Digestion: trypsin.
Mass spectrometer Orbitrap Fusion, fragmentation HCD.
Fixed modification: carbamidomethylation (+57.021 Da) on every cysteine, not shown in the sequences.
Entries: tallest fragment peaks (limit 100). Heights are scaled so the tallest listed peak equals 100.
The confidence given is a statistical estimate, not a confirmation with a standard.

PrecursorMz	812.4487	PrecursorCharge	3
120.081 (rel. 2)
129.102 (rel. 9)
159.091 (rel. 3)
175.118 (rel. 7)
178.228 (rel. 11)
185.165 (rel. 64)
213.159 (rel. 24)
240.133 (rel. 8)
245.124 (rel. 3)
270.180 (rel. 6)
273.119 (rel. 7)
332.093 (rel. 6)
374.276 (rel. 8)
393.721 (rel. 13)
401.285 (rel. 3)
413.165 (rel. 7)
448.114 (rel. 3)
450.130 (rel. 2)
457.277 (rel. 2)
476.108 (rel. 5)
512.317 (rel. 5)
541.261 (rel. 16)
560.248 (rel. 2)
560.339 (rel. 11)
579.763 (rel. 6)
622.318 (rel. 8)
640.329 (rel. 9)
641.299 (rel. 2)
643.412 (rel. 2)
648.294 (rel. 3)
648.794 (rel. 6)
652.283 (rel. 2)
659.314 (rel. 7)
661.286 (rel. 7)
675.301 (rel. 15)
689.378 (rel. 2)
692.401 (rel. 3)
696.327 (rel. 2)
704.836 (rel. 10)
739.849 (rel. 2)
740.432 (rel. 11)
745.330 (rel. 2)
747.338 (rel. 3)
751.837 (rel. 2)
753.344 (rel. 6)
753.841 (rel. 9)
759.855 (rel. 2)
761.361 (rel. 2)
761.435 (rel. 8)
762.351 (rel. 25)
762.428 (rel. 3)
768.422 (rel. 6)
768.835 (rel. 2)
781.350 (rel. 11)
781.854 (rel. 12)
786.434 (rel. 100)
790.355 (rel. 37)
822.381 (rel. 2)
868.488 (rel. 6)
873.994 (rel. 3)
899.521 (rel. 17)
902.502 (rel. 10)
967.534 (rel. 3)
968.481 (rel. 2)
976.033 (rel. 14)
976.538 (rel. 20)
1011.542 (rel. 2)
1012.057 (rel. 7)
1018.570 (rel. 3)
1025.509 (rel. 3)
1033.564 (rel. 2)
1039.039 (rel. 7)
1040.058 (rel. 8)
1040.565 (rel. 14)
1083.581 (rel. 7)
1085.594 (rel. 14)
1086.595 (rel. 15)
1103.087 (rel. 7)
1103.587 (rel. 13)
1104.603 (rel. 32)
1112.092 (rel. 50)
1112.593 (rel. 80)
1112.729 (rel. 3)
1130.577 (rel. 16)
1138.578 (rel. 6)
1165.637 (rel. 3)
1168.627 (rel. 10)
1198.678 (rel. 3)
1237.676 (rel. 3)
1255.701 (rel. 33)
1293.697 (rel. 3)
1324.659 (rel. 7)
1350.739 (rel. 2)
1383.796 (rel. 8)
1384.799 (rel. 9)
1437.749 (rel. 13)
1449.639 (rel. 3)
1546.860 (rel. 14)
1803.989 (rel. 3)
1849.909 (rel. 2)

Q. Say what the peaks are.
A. 120.081 (imm(F)) | 129.102 (y1-H2O) | 159.091 (imm(W)) | 185.165 (a2) | 213.159 (b2) | 270.180 (b3) | 273.119 (internal GSGA) | 374.276 (y3) | 393.721 (y7 2+) | 413.165 (internal PEGE) | 541.261 (internal PEGEK) | 560.339 (y5) | 640.329 (internal PEGEKV) | 689.378 (y6) | 692.401 (y12 2+) | 768.422 (y7-H2O) | 786.434 (y7) | 899.521 (y8) | 902.502 (y16 2+) | 976.033 (y17 2+) | 976.538 (y17 2+ isotope) | 1040.058 (y19 2+) | 1040.565 (y19 2+ isotope) | 1083.581 (y20 2+) | 1085.594 (y9) | 1086.595 (y9 isotope) | 1103.087 (y21-H2O 2+) | 1103.587 (y21-NH3 2+) | 1112.092 (y21 2+) | 1112.593 (y21 2+ isotope) | 1168.627 (y22 2+) | 1198.678 (y10) | 1255.701 (y11) | 1350.739 (b14) | 1383.796 (y12) | 1384.799 (y12 isotope) | 1546.860 (y13) | 1803.989 (y16)

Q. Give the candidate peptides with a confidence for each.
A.
1. VLGSGAFGTVYKGLWIPEGEKVK, probability 0.99